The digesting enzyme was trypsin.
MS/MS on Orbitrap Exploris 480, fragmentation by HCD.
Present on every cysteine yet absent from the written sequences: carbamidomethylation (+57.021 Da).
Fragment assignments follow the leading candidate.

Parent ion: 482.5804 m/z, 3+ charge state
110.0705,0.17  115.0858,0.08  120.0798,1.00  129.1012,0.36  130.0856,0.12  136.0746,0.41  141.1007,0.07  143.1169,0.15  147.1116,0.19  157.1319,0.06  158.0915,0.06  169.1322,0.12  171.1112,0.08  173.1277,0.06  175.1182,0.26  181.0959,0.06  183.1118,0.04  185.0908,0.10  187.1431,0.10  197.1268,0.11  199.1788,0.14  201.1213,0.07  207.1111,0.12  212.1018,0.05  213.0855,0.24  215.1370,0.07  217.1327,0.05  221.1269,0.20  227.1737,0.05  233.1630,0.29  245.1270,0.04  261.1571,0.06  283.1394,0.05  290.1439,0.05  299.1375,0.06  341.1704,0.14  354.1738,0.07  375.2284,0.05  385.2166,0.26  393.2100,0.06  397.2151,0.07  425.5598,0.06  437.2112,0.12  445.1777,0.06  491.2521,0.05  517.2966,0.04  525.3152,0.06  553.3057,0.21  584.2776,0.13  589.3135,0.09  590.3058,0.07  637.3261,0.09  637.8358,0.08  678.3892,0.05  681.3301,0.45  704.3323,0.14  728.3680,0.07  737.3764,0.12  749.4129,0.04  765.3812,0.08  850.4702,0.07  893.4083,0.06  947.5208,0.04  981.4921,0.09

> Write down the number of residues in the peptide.
Number of residues: 14.

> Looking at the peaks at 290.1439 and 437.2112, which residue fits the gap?
Between the peaks lies a gap of 147.0673, matching phenylalanine (F), for which the residue mass is 147.0684.

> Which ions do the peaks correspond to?
175.1182: y1; 290.1439: y2; 437.2112: y3; 584.2776: y4; 681.3301: y5; 341.1704: y5^2+; 893.4083: y7; 385.2166: b5; 553.3057: b7; 765.3812: b9; 158.0915: y1-NH3; 183.1118: b2-NH3; 212.1018: internal GGP; 283.1394: internal AGGP; 120.0798: Imm-F

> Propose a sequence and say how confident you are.
#1 KAAGGPAPDPFFDR | 90%